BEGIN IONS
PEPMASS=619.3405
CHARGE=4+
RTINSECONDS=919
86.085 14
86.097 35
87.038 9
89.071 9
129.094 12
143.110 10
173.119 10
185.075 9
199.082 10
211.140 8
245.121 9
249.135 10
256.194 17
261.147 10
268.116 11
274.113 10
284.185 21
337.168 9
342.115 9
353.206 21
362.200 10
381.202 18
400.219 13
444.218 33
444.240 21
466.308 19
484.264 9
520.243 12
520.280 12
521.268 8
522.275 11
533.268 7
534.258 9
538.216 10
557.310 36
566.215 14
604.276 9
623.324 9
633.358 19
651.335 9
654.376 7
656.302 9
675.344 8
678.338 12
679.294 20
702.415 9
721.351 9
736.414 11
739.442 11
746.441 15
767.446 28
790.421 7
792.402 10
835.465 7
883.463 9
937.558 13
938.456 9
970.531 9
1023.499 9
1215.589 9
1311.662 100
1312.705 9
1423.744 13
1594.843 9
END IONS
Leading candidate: (+57.02)-ILC(+57.02)LPLIGIIPEDSHIISATNK [more likely than not, 75%]
Fragment ions: imm. L/I (86.097), y3 (362.200), y5 (520.280), b4 (557.310), y6 (633.358), b5 (654.376), y7 (746.441), b6 (767.446), b8 (937.558), y9 (970.531), y12 (1311.662), y15 (1594.843)

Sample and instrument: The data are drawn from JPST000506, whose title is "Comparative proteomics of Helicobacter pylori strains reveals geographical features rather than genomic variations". Conditions of this sample: organism: Helicobacter pylori. The digest was prepared with trypsin.